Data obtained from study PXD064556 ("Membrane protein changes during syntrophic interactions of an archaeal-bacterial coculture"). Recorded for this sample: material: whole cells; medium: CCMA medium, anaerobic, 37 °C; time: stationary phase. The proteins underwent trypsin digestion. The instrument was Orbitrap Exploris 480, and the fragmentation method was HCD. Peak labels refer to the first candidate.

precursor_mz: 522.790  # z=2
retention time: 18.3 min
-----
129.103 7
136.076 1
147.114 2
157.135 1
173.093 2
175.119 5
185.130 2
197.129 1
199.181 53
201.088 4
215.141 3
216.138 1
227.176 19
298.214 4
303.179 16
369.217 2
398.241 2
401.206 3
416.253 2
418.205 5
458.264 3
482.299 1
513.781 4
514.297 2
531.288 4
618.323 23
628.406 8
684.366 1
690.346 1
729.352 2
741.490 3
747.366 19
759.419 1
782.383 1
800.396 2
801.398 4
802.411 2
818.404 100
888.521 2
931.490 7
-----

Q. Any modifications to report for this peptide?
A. No, nothing to report.

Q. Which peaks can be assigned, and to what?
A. IA-CO internal (157.135), AE-CO internal (173.093), y_1 (175.119), IA internal (185.130), a_2 (199.181), AE internal (201.088), b_2 (227.176), b_3 (298.214), y_3 (303.179), IAES internal (401.206), y_4 (418.205), p-H2O(2+) (513.781), y_5 (531.288), y_6 (618.323), y_7-H2O (729.352), y_7 (747.366), y_8-H2O (800.396), y_8 (818.404), y_9 (931.490)

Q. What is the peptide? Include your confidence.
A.
1. LIAESIDGAR - 0.99